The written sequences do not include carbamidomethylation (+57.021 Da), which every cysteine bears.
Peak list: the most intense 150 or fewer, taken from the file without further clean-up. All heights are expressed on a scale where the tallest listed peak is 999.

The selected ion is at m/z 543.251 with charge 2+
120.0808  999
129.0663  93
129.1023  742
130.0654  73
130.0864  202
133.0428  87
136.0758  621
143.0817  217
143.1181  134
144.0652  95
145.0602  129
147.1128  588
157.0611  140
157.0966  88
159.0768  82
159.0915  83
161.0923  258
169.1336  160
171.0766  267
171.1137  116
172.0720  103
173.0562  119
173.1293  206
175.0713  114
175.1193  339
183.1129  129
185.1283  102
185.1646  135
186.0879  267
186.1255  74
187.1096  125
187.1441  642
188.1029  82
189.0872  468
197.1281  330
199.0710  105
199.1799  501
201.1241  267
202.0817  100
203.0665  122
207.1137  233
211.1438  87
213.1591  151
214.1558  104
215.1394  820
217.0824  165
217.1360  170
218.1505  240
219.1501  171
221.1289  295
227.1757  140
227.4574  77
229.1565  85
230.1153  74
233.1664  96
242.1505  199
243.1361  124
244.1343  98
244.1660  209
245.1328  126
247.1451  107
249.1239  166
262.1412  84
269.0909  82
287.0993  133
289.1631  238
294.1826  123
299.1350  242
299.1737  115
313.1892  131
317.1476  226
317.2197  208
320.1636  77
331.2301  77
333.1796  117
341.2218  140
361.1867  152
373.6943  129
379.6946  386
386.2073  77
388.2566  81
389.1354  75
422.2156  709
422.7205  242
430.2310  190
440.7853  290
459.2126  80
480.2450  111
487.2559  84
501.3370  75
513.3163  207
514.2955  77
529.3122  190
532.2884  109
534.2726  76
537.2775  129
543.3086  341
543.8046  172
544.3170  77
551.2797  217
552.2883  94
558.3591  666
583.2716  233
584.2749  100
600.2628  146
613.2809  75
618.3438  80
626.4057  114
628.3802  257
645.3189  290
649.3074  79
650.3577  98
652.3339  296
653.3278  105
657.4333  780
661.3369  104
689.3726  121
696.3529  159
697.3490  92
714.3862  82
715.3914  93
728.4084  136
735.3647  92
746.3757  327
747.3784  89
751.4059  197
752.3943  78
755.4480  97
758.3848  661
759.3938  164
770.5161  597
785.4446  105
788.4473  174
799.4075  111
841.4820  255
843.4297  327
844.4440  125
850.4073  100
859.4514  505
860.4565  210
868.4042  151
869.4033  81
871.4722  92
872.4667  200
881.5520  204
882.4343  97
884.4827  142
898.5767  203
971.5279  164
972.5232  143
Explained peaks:
y1+ 147.1128
y2+ 262.1412
y3+ 333.1796
y4+ 480.2450
y5+ 551.2797
y6+ 652.3339
y7+ 799.4075
b2+ 173.0562
b3+ 287.0993
y1-H2O+ 129.1023
y1-NH3+ 130.0864
y2-H2O+ 244.1343
b3-H2O+ 269.0909
a2+ 145.0602
imm(F) 120.0808
y5+ isotope 552.2883
Best hit: DGNFTAFADK (confidence 0.90)
Modifications: none; Matched intensity: 14%; Bond coverage: 8 of 9; Measured neutral mass: 1084.487 Da; Residues whose order the peaks leave open: D1-G2

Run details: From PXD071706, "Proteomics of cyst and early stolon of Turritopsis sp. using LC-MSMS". Sample details: organism: Turritopsis sp; material: cyst; treatment: mechanical injury. The peptides come from proteins digested with trypsin. For these measurements the instrument was LTQ Orbitrap and fragmentation was done by HCD.